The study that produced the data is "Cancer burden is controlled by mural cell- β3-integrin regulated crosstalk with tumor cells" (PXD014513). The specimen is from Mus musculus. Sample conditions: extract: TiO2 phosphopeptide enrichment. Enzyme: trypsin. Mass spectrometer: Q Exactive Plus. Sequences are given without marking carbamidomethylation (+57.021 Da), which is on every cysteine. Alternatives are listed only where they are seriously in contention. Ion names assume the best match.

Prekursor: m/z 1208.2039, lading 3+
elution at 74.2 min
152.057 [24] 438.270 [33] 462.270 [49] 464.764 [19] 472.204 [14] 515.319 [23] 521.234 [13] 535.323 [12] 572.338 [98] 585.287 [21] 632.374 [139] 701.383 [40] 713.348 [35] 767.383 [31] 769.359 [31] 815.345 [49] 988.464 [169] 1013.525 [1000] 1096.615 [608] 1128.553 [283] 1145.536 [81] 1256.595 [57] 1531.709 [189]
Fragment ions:
y10+	1013.525
y11+	1128.553
b14+	1531.709
y6+	572.338
b12+	1256.595
b8+	815.345
y7+	701.383
y5+	515.319
internal-PSTGEL	585.287
internal-PSTGE	472.204
Sequences that fit:
* EVDPSTGELQSLQM(+15.99)PESEGPS(+79.97)SLDPSQEGPTGLK | 0.20
* EVDPSTGELQSLQM(+15.99)PESEGPSS(+79.97)LDPSQEGPTGLK | 0.20
* EVDPSTGELQSLQM(+15.99)PES(+79.97)EGPSSLDPSQEGPTGLK | 0.15
These differ only in where the modification sits.